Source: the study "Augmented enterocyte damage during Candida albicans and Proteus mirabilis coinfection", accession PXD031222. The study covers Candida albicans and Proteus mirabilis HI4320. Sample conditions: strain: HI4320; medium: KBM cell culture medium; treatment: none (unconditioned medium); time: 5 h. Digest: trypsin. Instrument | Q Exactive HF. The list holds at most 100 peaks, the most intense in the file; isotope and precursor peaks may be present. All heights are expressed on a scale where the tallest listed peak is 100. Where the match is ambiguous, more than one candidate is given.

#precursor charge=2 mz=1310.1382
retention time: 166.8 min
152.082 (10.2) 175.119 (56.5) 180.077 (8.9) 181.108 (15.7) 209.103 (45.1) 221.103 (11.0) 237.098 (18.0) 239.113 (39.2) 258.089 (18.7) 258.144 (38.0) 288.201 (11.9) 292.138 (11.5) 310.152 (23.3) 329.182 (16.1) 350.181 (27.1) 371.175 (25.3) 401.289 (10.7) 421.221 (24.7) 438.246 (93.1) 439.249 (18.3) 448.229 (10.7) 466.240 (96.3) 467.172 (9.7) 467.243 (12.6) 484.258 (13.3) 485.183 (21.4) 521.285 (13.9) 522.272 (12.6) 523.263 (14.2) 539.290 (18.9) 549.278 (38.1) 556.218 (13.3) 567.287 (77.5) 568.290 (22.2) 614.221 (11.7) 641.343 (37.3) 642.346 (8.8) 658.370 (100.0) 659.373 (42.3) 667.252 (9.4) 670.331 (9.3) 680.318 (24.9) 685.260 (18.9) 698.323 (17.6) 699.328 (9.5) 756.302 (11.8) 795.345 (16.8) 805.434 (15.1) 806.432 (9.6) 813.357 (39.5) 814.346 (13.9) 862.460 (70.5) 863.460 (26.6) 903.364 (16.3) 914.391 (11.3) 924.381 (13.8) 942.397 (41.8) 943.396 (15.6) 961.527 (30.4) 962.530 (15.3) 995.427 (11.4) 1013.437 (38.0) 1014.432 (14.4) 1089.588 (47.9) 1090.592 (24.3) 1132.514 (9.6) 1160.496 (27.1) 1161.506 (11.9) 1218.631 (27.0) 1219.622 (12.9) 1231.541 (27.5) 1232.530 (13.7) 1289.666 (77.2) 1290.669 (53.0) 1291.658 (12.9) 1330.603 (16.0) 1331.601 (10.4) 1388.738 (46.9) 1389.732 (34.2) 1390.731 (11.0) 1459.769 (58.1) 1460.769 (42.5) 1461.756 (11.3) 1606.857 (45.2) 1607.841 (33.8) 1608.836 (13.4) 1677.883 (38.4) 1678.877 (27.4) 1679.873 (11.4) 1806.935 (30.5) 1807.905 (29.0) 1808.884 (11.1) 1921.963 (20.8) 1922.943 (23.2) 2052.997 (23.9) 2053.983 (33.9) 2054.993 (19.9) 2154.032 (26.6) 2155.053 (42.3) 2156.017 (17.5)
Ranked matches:
1) SGIAHTMDEAFAVAEQVGFPC[Carbamidomethyl]IIR (confidence 99%)
PTMs: carbamidomethylation on C21
Species: Proteus mirabilis
Neutral mass: 2618.262 Da
Residues the ladder does not order: S1-I3, P20-C21
Matched peaks:
mz,ion
175.12,y1
288.20,y2
401.29,y3
658.37,y5
805.43,y6
862.46,y7
961.53,y8
1089.59,y9
1218.63,y10
1289.67,y11
1388.74,y12
1459.77,y13
1606.86,y14
1677.88,y15
1806.94,y16
1921.96,y17
2053.00,y18
2154.03,y19
258.14,b3
329.18,b4
466.24,b5
567.29,b6
698.32,b7
813.36,b8
942.40,b9
1013.44,b10
1160.50,b11
1231.54,b12
1330.60,b13
641.34,y5-NH3
448.23,b5-H2O
549.28,b6-H2O
680.32,b7-H2O
795.35,b8-H2O
924.38,b9-H2O
995.43,b10-H2O
438.25,a5
539.29,a6
670.33,a7
1132.51,a11
181.11,internal AH-CO
209.10,internal AH
221.10,internal HT-H2O
239.11,internal HT
258.09,internal PC[Carbamidomethyl]
292.14,internal AHT-H2O
310.15,internal AHT
371.18,internal PC[Carbamidomethyl]I
484.26,internal PC[Carbamidomethyl]II
485.18,internal HTMD
439.25,a5 13C
467.24,b5 13C
568.29,b6 13C
642.35,y5-NH3 13C
659.37,y5 13C
699.33,b7 13C
806.43,y6 13C
863.46,y7 13C
943.40,b9 13C
962.53,y8 13C
1014.43,b10 13C
1090.59,y9 13C
1161.51,b11 13C
1290.67,y11 13C
1331.60,b13 13C
1389.73,y12 13C
1390.73,y12 13C2
1460.77,y13 13C
1678.88,y15 13C
1679.87,y15 13C2
2155.05,y19 13C